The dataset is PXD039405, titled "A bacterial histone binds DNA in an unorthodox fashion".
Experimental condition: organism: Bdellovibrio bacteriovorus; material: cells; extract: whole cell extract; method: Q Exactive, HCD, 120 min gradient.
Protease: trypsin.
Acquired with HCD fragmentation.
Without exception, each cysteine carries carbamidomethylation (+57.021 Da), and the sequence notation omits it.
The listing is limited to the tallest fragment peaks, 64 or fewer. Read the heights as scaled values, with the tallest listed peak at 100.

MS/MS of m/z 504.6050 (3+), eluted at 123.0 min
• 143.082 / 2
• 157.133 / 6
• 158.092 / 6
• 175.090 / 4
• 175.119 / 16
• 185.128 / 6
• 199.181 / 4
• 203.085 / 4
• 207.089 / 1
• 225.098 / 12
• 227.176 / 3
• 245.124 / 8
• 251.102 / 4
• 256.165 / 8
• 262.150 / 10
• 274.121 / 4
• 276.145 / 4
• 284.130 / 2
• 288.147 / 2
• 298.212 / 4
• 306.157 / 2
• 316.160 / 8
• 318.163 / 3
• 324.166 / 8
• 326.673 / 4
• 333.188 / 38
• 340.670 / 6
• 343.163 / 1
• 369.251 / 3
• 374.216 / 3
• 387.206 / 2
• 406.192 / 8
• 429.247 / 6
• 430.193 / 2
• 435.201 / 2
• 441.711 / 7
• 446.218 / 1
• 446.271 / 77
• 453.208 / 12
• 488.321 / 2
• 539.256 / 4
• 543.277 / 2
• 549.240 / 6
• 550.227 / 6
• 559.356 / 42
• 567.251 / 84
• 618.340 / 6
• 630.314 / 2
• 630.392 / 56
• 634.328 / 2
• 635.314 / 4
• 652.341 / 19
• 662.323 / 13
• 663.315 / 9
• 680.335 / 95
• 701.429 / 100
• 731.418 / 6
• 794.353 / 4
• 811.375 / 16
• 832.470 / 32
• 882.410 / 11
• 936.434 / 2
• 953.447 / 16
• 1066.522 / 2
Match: HSVENIMAAILASR (0.50); else HSVENLMAAILASR (0.50)
Precursor neutral mass: 1510.793 Da
Ions assigned, assuming the first: 143.082 internal-AA; 157.133 internal-AI-CO; 158.092 y1-NH3; 175.090 internal-MA-CO; 175.119 y1; 185.128 internal-AI; 199.181 internal-IL-CO; 203.085 internal-MA; 207.089 b2-H2O; 225.098 b2; 227.176 internal-IL; 245.124 y2-NH3; 256.165 internal-AAI; 262.150 y2; 274.121 internal-MAA; 284.130 b5^2+; 298.212 internal-AIL; 306.157 b3-H2O; 316.160 y3-NH3; 324.166 b3; 333.188 y3; 340.670 b6^2+; 343.163 internal-VEN; 369.251 internal-AAIL; 387.206 internal-IMAA; 406.192 b7^2+; 429.247 y4-NH3; 430.193 internal-SVEN; 435.201 b4-H2O; 441.711 b8^2+; 446.271 y4; 453.208 b4; 539.256 a5; 549.240 b5-H2O; 550.227 b5-NH3; 559.356 y5; 567.251 b5; 630.392 y6; 652.341 a6; 662.323 b6-H2O; 663.315 b6-NH3; 680.335 b6; 701.429 y7; 794.353 b7-NH3; 811.375 b7; 832.470 y8; 882.410 b8; 953.447 b9